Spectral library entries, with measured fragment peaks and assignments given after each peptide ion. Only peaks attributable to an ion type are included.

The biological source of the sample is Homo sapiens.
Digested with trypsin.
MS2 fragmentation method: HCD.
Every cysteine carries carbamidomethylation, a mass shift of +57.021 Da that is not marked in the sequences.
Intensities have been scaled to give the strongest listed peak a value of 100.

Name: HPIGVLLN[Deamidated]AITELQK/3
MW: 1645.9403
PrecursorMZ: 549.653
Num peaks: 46
129.102 25 y1-H2O
130.086 14 y1-NH3
147.113 20 y1
157.134 8 int(AI-CO)
183.149 9 int(PI-CO)
185.129 6 int(AI)
197.128 9 int(IT-H2O)
199.180 10 int(LL-CO)
201.123 9 int(LN[Deamidated]-CO)
203.103 7 int(TE-CO)
211.145 6 int(PI)
215.140 11 int(IT)
227.175 7 int(LL)
229.118 23 int(LN[Deamidated])
231.097 21 int(TE)
235.119 32 b2
242.149 12 int(LQ)
257.160 11 y2-H2O
258.144 20 y2-NH3
268.166 11 int(PIG)
275.171 14 y2
300.156 7 int(LN[Deamidated]A)
330.193 26 b3-H2O
342.203 9 int(LLN[Deamidated])
344.180 15 int(ITE)
367.233 15 int(PIGV)
388.255 24 y3
405.223 6 b4
476.297 14 a5
480.316 9 int(PIGVL)
486.284 16 b5-H2O
504.293 51 b5
517.299 17 y4
563.328 3 y10-H2O^2
589.380 12 a6
599.366 30 b6-H2O
617.376 78 b6
618.345 100 y5
730.460 8 b7
731.430 37 y6
802.463 15 y7
827.473 19 b8-H2O
845.487 26 b8
888.526 6 a9
916.527 23 b9
917.498 35 y8
How sure: 0.99

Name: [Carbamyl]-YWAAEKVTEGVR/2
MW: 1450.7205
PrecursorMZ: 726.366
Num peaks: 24
102.056 4 Imm-E
136.076 32 Imm-Y
158.093 9 y1-NH3
159.092 100 Imm-W
173.128 3 int(VT-CO)
175.119 30 y1
179.081 23 a1
201.123 4 int(VT)
207.077 3 b1
258.123 3 int(WA)
331.209 18 y3
393.155 28 b2
394.735 4 y7^2
464.194 18 b3
530.298 16 y10^2
561.301 21 y5
623.330 17 y11^2
660.368 28 y6
717.859 4 p-NH3^2
718.354 5 p-NH3^2 M+1
788.466 30 y7
917.507 28 y8
988.541 43 y9
1059.578 48 y10
How sure: 0.99

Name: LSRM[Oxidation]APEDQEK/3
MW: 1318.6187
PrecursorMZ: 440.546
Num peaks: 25
101.070 16 Imm-Q
102.054 15 Imm-E
129.102 46 y1-H2O
130.085 25 y1-NH3
147.113 38 y1
252.632 14 b4^2
258.145 19 y2-H2O
276.155 21 y2
288.150 13 b5^2
357.220 13 b3
373.171 22 y6^2
387.184 41 y3-NH3
391.176 16 int(SRM[Oxidation])
404.214 20 y3
462.210 49 int(SRM[Oxidation]A)
470.187 16 int(PEDQ)
504.266 21 b4
519.242 44 y4
547.299 47 a5
571.773 40 y10-CH4SO^2
575.294 66 b5
603.774 69 y10^2
630.271 32 y5-H2O
648.278 55 y5
745.334 100 y6
How sure: 0.99

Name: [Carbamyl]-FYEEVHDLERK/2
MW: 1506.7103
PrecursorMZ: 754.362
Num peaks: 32
110.072 33 Imm-H
120.081 44 Imm-F
129.102 23 y1-H2O
136.076 100 Imm-Y
147.113 12 y1
163.087 44 a1
191.081 51 b1
201.123 8 int(EV-CO)
229.118 4 int(EV)
253.093 9 int(HD)
259.092 19 int(EE)
265.119 14 int(YE-CO)
293.112 24 int(YE)
303.214 20 y2
354.145 26 b2
399.217 24 y6^2
422.155 25 int(YEE)
432.257 8 y3
483.186 13 b3
504.265 11 y8-H2O^2
513.272 7 y8^2
545.341 40 y4
568.785 4 y9-H2O^2
577.791 9 y9^2
612.230 8 b4
660.368 40 y5
797.426 73 y6
896.492 31 y7
1008.503 9 y8-NH3
1025.542 32 y8
1137.552 8 y9-NH3
1154.577 27 y9
How sure: 0.99